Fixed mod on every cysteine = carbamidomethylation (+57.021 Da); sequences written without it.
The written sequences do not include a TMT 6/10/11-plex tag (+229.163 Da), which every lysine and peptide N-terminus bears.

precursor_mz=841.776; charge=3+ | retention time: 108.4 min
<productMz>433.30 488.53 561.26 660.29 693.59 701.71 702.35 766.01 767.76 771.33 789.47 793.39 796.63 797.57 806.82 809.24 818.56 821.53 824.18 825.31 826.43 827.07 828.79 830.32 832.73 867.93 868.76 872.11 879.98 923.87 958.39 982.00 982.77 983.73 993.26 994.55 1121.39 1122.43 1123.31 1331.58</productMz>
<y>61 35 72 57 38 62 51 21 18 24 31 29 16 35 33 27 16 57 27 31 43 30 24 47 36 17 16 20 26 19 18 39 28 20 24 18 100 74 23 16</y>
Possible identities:
- ETWFSLQPIDSNSEVQGK (confidence 0.99)
Modified residues: only the fixed ones | Monoisotopic mass: 2522.3059 Da | Share of listed intensity explained: 49% | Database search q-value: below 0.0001 | Protein match: Ras GTPase-activating protein 2 (Rasa2, P58069)
Interpreted peaks:
  433.30 y2
  561.26 y3
  660.29 y4
  701.71 y11²⁺
  766.01 y12²⁺
  767.76 b11²⁺
  771.33 y5-H2O
  789.47 y5
  793.39 b4
  824.18 b12²⁺
  867.93 b13²⁺
  982.00 b15²⁺
  993.26 b6
  1121.39 b7
  1122.43 b7 M+1
  1331.58 b9

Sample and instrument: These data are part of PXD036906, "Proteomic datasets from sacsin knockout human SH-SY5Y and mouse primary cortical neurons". Sample from Mus musculus. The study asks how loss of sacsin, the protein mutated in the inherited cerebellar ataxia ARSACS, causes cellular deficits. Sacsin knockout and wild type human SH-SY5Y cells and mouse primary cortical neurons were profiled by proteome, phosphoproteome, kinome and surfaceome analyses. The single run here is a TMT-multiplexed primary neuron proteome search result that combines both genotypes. Proteins were proteolysed with trypsin. Fragmented by CID. Fragments were measured at unit resolution, so match them within 0.5 m/z.